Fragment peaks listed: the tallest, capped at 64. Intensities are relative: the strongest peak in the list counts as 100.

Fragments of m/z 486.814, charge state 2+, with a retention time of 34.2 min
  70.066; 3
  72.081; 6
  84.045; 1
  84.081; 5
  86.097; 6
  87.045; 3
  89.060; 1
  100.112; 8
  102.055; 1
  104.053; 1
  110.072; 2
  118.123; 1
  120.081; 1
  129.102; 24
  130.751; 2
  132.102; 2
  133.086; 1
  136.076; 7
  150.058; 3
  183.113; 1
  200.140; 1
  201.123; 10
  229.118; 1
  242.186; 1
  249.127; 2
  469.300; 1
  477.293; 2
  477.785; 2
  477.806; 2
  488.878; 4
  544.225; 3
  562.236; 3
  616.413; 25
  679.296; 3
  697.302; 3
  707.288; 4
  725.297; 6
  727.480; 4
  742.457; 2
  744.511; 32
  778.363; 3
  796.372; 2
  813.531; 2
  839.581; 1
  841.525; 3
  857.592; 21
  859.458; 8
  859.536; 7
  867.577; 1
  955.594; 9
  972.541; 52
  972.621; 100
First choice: DLKKTRVL, 0.80 / DLKSRLKI, 0.15
Measured neutral mass: 971.613 Da
Fragment matches for the leading candidate:
| m/z | ion |
|---|---|
| 72.081 | imm(V) |
| 84.081 | imm(K-NH3) |
| 86.097 | imm(L/I) |
| 132.102 | y1 |
| 201.123 | a2 |
| 229.118 | b2 |
| 477.806 | precursor-H2O 2+ |
| 616.413 | y5 |
| 727.480 | y6-NH3 |
| 742.457 | b6 |
| 744.511 | y6 |
| 813.531 | a7 |
| 839.581 | y7-H2O |
| 841.525 | b7 |
| 857.592 | y7 |
| 972.621 | precursor |

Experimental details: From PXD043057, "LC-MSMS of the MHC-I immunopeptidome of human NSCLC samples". Derived from Homo sapiens. Conditions of this sample: material: lung tumor tissue; clinical group: non-small cell lung carcinoma; extract: MHC class I immunoprecipitation (W6/32), eluted peptides. Digestion protocol: none (no protease). Data were collected on orbitrap.